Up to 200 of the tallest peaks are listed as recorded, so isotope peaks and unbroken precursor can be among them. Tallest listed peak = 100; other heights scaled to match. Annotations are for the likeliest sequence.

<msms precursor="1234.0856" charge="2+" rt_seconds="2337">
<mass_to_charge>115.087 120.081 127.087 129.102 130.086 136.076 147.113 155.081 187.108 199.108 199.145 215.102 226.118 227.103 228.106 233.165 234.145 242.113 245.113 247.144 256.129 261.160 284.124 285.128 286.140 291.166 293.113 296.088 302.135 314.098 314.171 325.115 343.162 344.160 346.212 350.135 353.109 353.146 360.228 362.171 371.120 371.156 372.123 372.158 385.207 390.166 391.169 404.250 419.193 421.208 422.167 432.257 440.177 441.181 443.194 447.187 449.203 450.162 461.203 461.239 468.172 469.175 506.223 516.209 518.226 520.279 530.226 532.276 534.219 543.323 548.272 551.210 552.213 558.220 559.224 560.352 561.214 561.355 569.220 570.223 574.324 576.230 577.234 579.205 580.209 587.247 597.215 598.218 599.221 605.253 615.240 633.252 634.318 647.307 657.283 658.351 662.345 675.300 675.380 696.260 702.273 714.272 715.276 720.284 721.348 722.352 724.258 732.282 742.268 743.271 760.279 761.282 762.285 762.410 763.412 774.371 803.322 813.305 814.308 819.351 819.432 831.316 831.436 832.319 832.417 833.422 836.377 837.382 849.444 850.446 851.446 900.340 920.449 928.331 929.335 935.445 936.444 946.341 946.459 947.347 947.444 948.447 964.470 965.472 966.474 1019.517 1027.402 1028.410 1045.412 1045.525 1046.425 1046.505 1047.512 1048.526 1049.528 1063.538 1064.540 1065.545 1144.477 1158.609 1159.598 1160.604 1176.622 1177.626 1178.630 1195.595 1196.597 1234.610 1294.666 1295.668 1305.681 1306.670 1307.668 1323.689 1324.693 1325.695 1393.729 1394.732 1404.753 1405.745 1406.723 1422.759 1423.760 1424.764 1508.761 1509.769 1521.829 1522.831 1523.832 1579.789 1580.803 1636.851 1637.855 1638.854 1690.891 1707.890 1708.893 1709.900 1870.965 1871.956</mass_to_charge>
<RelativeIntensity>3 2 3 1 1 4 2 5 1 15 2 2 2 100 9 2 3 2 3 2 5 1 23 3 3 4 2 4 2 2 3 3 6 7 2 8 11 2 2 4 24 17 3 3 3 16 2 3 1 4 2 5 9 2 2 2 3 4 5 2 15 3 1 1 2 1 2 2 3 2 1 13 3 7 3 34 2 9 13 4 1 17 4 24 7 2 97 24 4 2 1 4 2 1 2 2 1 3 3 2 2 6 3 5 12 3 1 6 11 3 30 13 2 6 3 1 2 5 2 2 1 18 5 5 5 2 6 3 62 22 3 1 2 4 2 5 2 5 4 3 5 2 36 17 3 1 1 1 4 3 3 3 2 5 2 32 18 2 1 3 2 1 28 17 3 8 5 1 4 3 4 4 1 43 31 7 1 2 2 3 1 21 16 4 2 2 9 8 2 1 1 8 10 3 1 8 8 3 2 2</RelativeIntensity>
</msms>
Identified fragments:
147.11: y(1)
234.15: y(2)
291.17: y(3)
404.25: y(4)
560.35: y(5)
675.38: y(6)
762.41: y(7)
849.44: y(8)
964.47: y(9)
1063.54: y(10)
1176.62: y(11)
1323.69: y(12)
662.35: y(12)^2
1422.76: y(13)
1521.83: y(14)
1636.85: y(15)
1707.89: y(16)
1870.97: y(17)
314.10: b(3)
371.12: b(4)
468.17: b(5)
597.22: b(6)
760.28: b(7)
831.32: b(8)
946.34: b(9)
1045.41: b(10)
1144.48: b(11)
129.10: y(1)-H2O
130.09: y(1)-NH3
543.32: y(5)-NH3
658.35: y(6)-NH3
831.44: y(8)-H2O
832.42: y(8)-NH3
946.46: y(9)-H2O
947.44: y(9)-NH3
1045.53: y(10)-H2O
1046.51: y(10)-NH3
1158.61: y(11)-H2O
1159.60: y(11)-NH3
1305.68: y(12)-H2O
1306.67: y(12)-NH3
1404.75: y(13)-H2O
296.09: b(3)-H2O
353.11: b(4)-H2O
450.16: b(5)-H2O
579.21: b(6)-H2O
742.27: b(7)-H2O
813.31: b(8)-H2O
928.33: b(9)-H2O
1027.40: b(10)-H2O
440.18: a(5)
569.22: a(6)
732.28: a(7)
803.32: a(8)
127.09: int(GP-CO)
155.08: int(GP)
187.11: int(DV-CO)
199.11: int(PE-CO)
199.15: int(VV)
215.10: int(DV)
227.10: int(PE)
233.17: int(FL-CO)
242.11: int(SGP)
247.14: int(VF)
261.16: int(FL)
284.12: int(GPE)
286.14: int(ADV)
293.11: int(EY)
302.14: int(VDS)
314.17: int(DVV)
346.21: int(VVF)
350.14: int(YAD)
360.23: int(VFL)
371.16: int(SGPE)
372.16: int(PEY-H2O)
385.21: int(ADVV)
390.17: int(PEY)
447.19: int(GPEY)
449.20: int(YADV)
461.20: int(PEYA)
461.24: int(DVVF)
576.23: int(PEYAD)
675.30: int(PEYADV)
120.08: immonium F
136.08: immonium Y
228.11: int(PE)+i
285.13: int(GPE)+i
372.12: b(4)+i
391.17: int(PEY)+i
441.18: a(5)+i
469.18: b(5)+i
561.36: y(5)+i
570.22: a(6)+i
577.23: int(PEYAD)+i
580.21: b(6)-H2O+i
598.22: b(6)+i
599.22: b(6)+2i
743.27: b(7)-H2O+i
761.28: b(7)+i
762.29: b(7)+2i
763.41: y(7)+i
814.31: b(8)-H2O+i
832.32: b(8)+i
833.42: y(8)-NH3+i
850.45: y(8)+i
851.45: y(8)+2i
929.34: b(9)-H2O+i
947.35: b(9)+i
948.45: y(9)-NH3+i
965.47: y(9)+i
966.47: y(9)+2i
1028.41: b(10)-H2O+i
1047.51: y(10)-NH3+i
1064.54: y(10)+i
1065.55: y(10)+2i
1160.60: y(11)-NH3+i
1177.63: y(11)+i
1178.63: y(11)+2i
1307.67: y(12)-NH3+i
1324.69: y(12)+i
1325.70: y(12)+2i
1423.76: y(13)+i
1424.76: y(13)+2i
1522.83: y(14)+i
1523.83: y(14)+2i
1637.86: y(15)+i
1638.85: y(15)+2i
1708.89: y(16)+i
1709.90: y(16)+2i
1871.96: y(17)+i
Ranking:
#1 [Gln->pyro-Glu]-QDSGPEYADVVFLVDSSDRLGSK 99%
Theoretical neutral mass: 2466.1551 Da | Error: +0.6 ppm | Share of listed intensity explained: 85% | Backbone bonds with an ion: 20 of 22 | Protein's organism: Homo sapiens

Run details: Sample organism: Homo sapiens. Sample details: clinical group: histologically normal; time: fetal; material: ovary; extract: basic reversed-phase peptide fractionation; method: basic reversed-phase fractionation, LTQ Orbitrap Velos; fraction: 26. MS/MS fragmentation: HCD.